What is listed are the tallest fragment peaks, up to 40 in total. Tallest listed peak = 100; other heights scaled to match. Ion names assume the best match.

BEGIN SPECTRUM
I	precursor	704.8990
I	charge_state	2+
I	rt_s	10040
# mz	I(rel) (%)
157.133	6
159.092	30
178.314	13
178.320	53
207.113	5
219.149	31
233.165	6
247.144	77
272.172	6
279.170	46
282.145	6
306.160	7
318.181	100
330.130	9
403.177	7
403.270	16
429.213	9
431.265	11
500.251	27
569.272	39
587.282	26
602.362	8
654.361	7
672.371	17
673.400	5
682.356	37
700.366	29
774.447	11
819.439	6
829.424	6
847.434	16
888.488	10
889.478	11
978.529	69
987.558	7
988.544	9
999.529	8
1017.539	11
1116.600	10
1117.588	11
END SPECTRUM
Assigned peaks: y2 +FL 279.170, y9 978.529, b2 +VF 247.144, b3 +A 318.181, b4 +I 431.265, b10 1017.539, b10-H2O 999.529, a2 219.149, a4 403.270, int PPS 282.145, int PPSF 429.213, int PPSFA 500.251, int PPSFAS 587.282
Candidates, best first:
- VFAIPPSFASIFL: 85%
PTMs: none; Calculated mass: 1407.7802 Da; Precursor error: +2.3 ppm; Bonds covered: 5 of 12; Specificity: one end was not made by the enzyme

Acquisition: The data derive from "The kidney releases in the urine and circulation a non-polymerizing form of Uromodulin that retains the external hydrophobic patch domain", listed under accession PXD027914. Organism: Homo sapiens. Conditions of this sample: method: Orbitrap Fusion Lumos, trypsin digest, EThcD. Proteins were digested with trypsin. Precursor fragmentation: HCD.